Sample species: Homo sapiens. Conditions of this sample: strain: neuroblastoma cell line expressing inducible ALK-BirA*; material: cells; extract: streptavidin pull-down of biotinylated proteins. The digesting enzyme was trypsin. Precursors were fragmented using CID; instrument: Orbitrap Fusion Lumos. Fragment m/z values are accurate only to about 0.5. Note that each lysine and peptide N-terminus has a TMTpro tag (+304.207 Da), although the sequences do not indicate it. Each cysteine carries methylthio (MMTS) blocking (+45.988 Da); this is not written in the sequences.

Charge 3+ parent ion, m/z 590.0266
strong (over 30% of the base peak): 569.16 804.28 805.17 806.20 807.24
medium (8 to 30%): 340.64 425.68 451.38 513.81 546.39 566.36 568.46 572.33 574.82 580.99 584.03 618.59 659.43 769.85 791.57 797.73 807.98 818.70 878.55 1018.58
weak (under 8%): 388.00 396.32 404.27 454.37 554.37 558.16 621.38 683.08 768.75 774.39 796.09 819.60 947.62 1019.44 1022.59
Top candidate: VETLMVPSKR
Assignment confidence: 0.90
Next best: none
Molecular formula: C66[13C]14H140N16[15N]4O21S; Share of listed intensity explained: 13%; Bond coverage: 5 of 9; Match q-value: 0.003; Protein's organism: Homo sapiens; Neutral mass: 1767.058 Da; Order not shown by the fragments: T3-M5, P7-K9
Annotated peaks:
791.57 → y4
396.32 → y4++
618.59 → y8++
683.08 → y9++
404.27 → b1
878.55 → b5
797.73 → b9++
774.39 → y4-NH3
572.33 → b8-H2O++
584.03 → precursor-H2O+++